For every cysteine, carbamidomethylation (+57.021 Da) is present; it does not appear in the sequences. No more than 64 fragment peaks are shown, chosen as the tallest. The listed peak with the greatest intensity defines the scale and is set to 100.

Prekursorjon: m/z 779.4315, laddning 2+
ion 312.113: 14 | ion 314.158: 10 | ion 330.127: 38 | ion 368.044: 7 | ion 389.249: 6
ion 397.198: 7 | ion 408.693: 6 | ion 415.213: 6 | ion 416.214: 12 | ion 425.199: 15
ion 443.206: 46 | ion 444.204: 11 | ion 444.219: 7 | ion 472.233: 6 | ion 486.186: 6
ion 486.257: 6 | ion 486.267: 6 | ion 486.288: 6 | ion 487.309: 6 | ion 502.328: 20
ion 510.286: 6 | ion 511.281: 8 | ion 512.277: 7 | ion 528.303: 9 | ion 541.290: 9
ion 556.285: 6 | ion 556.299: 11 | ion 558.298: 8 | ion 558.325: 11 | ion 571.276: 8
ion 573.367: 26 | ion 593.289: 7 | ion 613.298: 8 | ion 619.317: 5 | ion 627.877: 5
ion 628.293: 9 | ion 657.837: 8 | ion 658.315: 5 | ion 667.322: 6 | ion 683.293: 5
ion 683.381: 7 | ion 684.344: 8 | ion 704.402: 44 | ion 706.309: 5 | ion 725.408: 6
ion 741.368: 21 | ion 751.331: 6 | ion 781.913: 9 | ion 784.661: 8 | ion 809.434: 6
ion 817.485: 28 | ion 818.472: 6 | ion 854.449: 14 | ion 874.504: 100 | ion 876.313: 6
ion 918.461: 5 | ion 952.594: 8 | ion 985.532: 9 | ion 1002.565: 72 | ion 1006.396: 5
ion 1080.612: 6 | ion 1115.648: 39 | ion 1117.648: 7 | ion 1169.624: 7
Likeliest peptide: EAEIIQGIMALLTR [near certain]
Formula: C68H120N18O21S; Calculated mass: 1556.8596 Da; Mass error: -7.2 ppm; Intensity explained: 64%; Bonds covered: 9 of 13; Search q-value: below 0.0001; Neutral mass: 1556.848 Da; Residues the ladder does not order: E1-E3, L12-R14
Identified fragments: y8 (874.504), y9 (1002.565), b4 (443.206), y6 (704.402), y10 (1115.648), b3 (330.127), y7 (817.485), y5 (573.367), b7 (741.368), y4 (502.328), b4-H2O (425.199), b3-H2O (312.113), b8 (854.449), y10^2+ (558.325), b5 (556.299), y9-NH3 (985.532), b6 (684.344), b11 (1169.624), y3 (389.249), a4 (415.213), b6-NH3 (667.322)

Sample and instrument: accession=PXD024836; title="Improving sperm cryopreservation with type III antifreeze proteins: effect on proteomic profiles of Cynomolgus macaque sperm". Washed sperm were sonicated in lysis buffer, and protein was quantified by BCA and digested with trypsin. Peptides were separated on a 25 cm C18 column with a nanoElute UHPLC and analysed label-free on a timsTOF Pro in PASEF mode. Experimental condition: organism: Macaca fascicularis; material: sperm. For digestion, trypsin was used. The data come from timsTOF Pro.